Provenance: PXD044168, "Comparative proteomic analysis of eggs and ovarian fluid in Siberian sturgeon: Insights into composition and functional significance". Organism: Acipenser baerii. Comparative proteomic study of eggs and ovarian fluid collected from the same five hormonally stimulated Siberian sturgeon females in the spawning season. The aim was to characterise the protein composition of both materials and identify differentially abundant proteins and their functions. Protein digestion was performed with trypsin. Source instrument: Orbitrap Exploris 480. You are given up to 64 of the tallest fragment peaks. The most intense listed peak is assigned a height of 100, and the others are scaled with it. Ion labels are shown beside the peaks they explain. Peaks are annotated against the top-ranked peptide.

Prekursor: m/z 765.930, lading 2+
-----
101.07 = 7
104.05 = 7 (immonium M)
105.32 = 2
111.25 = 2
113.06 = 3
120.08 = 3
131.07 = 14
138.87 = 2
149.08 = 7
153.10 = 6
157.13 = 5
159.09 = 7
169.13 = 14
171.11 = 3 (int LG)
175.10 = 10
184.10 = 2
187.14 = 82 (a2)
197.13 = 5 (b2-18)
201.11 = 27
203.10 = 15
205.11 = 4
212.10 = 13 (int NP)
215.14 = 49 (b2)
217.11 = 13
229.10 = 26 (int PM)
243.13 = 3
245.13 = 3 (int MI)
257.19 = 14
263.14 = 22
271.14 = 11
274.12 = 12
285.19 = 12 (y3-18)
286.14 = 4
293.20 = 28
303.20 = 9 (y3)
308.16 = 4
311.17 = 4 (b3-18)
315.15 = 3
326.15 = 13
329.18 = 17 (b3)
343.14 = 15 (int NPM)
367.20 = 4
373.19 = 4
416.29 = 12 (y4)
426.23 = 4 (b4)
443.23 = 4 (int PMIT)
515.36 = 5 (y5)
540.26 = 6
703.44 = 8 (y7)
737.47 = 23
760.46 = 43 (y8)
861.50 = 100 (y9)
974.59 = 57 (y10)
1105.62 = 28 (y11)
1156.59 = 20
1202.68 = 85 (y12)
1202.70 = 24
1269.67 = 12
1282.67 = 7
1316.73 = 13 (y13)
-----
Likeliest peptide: TLNPMITGTSVLGVK
Conf.: 99%
Elemental formula: C67H119N17O21S
Intensity explained: 63%
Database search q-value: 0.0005
Precursor neutral mass: 1529.845 Da
Order not fixed by the main ion series: T1-L2, T9-S10, G13-K15